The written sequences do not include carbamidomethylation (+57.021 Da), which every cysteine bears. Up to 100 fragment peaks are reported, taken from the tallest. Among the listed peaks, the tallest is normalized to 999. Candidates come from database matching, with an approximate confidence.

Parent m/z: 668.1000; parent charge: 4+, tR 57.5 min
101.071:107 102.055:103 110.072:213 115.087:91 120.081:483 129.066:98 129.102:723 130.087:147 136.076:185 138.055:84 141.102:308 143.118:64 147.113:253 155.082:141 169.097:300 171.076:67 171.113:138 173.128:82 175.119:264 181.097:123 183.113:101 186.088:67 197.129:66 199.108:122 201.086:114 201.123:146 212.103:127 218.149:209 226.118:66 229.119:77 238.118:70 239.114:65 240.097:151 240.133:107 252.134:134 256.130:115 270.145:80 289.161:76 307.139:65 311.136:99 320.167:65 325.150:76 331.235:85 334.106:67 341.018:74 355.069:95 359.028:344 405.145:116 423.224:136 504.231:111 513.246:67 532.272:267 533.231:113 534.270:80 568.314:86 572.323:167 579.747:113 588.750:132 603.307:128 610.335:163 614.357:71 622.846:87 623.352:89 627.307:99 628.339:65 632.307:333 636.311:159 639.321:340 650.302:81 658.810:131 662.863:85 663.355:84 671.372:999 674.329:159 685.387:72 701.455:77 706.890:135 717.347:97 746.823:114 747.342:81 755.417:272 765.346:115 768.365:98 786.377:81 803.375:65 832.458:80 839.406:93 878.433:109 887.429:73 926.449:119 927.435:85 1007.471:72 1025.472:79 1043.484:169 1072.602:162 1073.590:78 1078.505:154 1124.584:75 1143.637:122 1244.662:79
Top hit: VKDM(+15.99)AAPGTSSVPAPTAGNAEKLEIAK (confidence 0.99)
Mods: oxidation on M4 | Formula: C114H193N31O40S | Calculated mass: 2668.3742 Da | Precursor error: -1.2 ppm | Matched intensity: 38% | Bond coverage: 13 of 26 | Order not fixed by the main ion series: V1-A6, P7-G8, S10-V12, G18-E21, K22-E24
Peak labels:
- 147.113: y1
- 218.149: y2
- 331.235: y3
- 701.455: y6
- 1072.602: y10
- 1143.637: y11
- 572.323: y11^2+
- 622.846: y12^2+
- 671.372: y13^2+
- 706.890: y14^2+
- 755.417: y15^2+
- 632.307: b6
- 786.377: b8
- 887.429: b9
- 129.102: y1-H2O
- 130.087: y1-NH3
- 201.123: y2-NH3
- 662.863: y13-NH3^2+
- 768.365: b8-H2O
- 1043.484: b11-H2O
- 226.118: internal-APG
- 238.118: internal-PGT-H2O
- 240.133: internal-AAP
- 252.134: internal-APT-H2O
- 256.130: internal-PGT
- 270.145: internal-APT
- 334.106: internal-DM(+15.99)A
- 405.145: internal-DM(+15.99)AA
- 102.055: imm(E)
- 623.352: y12^2+ isotope

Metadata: organism=Homo sapiens. Experimental condition: material: primary fibroblasts; treatment: untreated control; extract: nuclear protein fraction; method: LC-MS/MS Q Exactive, data-dependent, label-free. Enzyme: trypsin. Method used for fragmentation: HCD.